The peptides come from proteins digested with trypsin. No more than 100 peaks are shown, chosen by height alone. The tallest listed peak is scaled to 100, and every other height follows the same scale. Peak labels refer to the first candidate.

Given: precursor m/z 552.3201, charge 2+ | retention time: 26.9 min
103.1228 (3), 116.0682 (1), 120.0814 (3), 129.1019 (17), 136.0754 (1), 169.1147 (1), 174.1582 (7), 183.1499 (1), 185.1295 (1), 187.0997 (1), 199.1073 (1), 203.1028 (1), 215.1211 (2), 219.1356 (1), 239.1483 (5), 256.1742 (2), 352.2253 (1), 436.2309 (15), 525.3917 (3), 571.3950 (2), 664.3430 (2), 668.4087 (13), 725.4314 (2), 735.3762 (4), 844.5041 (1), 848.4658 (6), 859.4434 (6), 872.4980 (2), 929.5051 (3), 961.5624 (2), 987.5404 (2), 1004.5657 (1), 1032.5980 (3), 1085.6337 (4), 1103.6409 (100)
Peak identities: 120.0814 immonium F; 239.1483 b2-NH3; 256.1742 b2; 436.2309 y4; 664.3430 y6; 668.4087 b6; 725.4314 b7; 735.3762 y7; 844.5041 a8; 848.4658 y8; 872.4980 b8; 987.5404 y9-NH3; 1004.5657 y9
Top hit: VRIAIN[Deamidated]GFGR
Reliability: 0.99
Other possibilities: -
Modified residues: deamidation on N6
Elemental formula: C49H82N16O13
Calculated mass: 1102.6247 Da
Mass error: +0.8 ppm
Bonds covered: 7 of 9
Observed mass: 1102.626 Da